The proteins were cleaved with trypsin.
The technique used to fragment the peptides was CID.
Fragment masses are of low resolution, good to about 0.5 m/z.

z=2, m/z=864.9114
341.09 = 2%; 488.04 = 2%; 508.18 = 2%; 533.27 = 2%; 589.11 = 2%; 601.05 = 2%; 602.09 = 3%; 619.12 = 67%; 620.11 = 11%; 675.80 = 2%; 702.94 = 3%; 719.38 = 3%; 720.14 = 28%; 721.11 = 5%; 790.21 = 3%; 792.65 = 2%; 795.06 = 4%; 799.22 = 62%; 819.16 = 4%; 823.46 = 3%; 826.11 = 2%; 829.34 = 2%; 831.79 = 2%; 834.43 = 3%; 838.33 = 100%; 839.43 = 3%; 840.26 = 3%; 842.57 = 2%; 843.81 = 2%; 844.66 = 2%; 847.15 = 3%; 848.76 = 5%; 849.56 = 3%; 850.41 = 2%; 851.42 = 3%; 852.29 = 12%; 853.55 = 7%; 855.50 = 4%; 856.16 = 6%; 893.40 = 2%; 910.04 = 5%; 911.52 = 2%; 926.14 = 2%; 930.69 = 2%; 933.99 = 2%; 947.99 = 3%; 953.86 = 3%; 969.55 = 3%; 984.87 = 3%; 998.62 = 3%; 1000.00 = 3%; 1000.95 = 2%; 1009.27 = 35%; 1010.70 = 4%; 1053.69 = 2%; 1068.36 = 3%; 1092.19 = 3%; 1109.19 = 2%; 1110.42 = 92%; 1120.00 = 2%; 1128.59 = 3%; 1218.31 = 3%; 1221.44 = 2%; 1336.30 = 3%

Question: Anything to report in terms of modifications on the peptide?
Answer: Yes. To be listed: a TMT 6/10/11-plex tag on the N-terminus.

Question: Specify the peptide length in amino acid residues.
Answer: 13 residues long.

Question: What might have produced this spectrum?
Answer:
- (+229.16)-DYTGEDVTPENFL	near certain, 99%

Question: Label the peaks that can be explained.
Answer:
ion	m/z
y(5)	619.12
y(6)	720.14
y(7)	819.16
y(11)	1221.44
b(2)	508.18
b(5)	795.06
b(6)	910.04
b(7)	1009.27
b(8)	1110.42
b(10)	1336.30
y(5)-H2O	601.05
y(5)-NH3	602.09
b(8)-H2O	1092.19
y(5) isotope	620.11
y(6) isotope	721.11

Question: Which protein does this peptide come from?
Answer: Legumain (Lgmn, O89017), residues 104 to 116.

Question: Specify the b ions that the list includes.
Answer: b2, b5, b6, b7, b8 and b10.